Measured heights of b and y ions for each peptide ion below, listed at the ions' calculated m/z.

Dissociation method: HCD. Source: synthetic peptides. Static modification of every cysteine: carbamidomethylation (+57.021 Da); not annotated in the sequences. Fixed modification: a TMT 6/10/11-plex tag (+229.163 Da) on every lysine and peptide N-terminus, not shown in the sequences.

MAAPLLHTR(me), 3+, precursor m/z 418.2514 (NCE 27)
189.135 = 9 <y1> / 214.124 = 26 <y3++> / 270.666 = 13 <y4++> / 290.182 = 17 <y2> / 361.211 = 3 <b1> /
375.735 = 14 <y6++> / 427.241 = 68 <y3> / 432.248 = 19 <b2> / 482.286 = 2 <b7++> / 503.285 = 100 <b3> /
540.325 = 48 <y4> / 600.338 = 3 <b4> / 653.409 = 14 <y5> / 713.422 = 44 <b5> / 750.462 = 7 <y6> /
826.506 = 10 <b6>

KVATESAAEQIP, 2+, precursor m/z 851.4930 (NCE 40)
116.071 = 11 <y1> / 229.155 = 4 <y2> / 537.832 = 81 <b6++> / 573.350 = 100 <b7++> / 587.428 = 16 <b1> /
608.869 = 90 <b8++> / 673.390 = 71 <b9++> / 686.497 = 8 <b2> / 737.419 = 23 <b10++> / 757.534 = 7 <b3> /
858.581 = 5 <b4> / 987.624 = 10 <b5> / 1074.656 = 10 <b6> / 1145.693 = 11 <b7> / 1216.730 = 10 <b8> /
1345.773 = 13 <b9> / 1473.831 = 2 <b10>

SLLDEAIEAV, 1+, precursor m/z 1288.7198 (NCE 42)
189.123 = 1 <y2> / 317.202 = 78 <b1> / 430.286 = 49 <b2> / 543.370 = 21 <b3> / 658.397 = 100 <b4> /
787.440 = 49 <b5> / 858.477 = 15 <b6> / 971.561 = 2 <b7>

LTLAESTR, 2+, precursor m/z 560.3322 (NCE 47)
175.119 = 100 <y1> / 276.167 = 15 <y2> / 343.254 = 47 <b1> / 363.199 = 44 <y3> / 444.302 = 62 <b2> /
492.241 = 5 <y4> / 557.386 = 46 <b3> / 563.278 = 7 <y5> / 628.423 = 32 <b4> / 676.362 = 6 <y6> /
757.466 = 13 <b5> / 777.410 = 8 <y7> / 844.498 = 2 <b6>

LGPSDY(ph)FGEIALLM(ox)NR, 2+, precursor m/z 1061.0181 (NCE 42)
175.119 = 50 <y1> / 289.162 = 28 <y2> / 343.254 = 100 <b1> / 400.276 = 68 <b2> / 497.328 = 4 <b3> /
584.361 = 10 <b4> / 699.387 = 70 <b5> / 846.487 = 2 <y7> / 942.417 = 22 <b6> / 1089.486 = 11 <b7> /
1146.507 = 10 <b8> / 1275.550 = 26 <b9> / 1388.634 = 8 <b10> / 1459.671 = 8 <b11> / 1572.755 = 3 <b12>